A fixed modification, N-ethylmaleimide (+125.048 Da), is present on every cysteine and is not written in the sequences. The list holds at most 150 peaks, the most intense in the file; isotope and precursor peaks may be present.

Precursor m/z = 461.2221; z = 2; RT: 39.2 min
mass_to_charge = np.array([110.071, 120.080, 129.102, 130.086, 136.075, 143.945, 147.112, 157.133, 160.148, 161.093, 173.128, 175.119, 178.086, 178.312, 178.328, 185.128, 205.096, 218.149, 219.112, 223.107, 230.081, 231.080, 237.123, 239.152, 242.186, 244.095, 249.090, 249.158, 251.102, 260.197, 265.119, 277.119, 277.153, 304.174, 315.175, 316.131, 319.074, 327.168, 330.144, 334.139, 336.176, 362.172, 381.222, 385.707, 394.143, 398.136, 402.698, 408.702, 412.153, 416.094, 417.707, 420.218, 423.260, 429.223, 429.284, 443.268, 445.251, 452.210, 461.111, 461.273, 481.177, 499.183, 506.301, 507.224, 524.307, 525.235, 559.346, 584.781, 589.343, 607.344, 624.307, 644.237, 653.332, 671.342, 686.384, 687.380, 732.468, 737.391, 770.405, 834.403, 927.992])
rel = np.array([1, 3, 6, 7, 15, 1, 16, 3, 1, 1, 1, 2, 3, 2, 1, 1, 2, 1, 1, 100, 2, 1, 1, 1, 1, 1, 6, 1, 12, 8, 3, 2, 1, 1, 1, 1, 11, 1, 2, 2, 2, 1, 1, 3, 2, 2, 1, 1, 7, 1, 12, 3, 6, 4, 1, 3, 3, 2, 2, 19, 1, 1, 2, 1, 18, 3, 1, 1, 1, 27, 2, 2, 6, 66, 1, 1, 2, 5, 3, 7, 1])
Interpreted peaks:
223.107  a2
671.342  y5
607.344  y5-CH4SO
524.307  y4
147.112  y1
136.075  immonium Y
417.707  y6^2
251.102  b2
260.197  y2
130.086  y1-NH3
834.403  y6
412.153  internal YM[Oxidation]T
423.260  y3
129.102  y1-H2O
653.332  y5-H2O
249.090  internal M[Oxidation]T
429.223  parent-CH4SO^2
385.707  y6-CH4SO^2
265.119  internal TY
770.405  y6-CH4SO
525.235  internal M[Oxidation]TYL
394.143  internal YM[Oxidation]T-H2O
506.301  y4-H2O
398.136  b3
644.237  b5-H2O
334.139  b3-CH4SO
336.176  y5^2
242.186  y2-H2O
408.702  y6-H2O^2
481.177  b4-H2O
304.174  y5-CH4SO^2
499.183  b4
327.168  y5-H2O^2
231.080  internal M[Oxidation]T-H2O
249.158  internal YL-CO
277.153  internal YL
237.123  internal TY-CO
Putative IDs:
- SYM[Oxidation]TYLK (prob. 0.99)
Mods: oxidation on M3
Calculated mass: 920.4314 Da
Error: -1.9 ppm
Share of listed intensity explained: 78%
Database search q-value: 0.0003
Neutral mass: 920.430 Da

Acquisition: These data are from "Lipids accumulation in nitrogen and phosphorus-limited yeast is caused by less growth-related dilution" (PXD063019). The study's record names Yarrowia lipolytica and Rhodotorula toruloides. Recorded for this sample: strain: IFO0880; material: cells; method: label-free data-dependent acquisition, Orbitrap Fusion Lumos. The proteins underwent trypsin digestion. For these spectra the fragmentation method was HCD.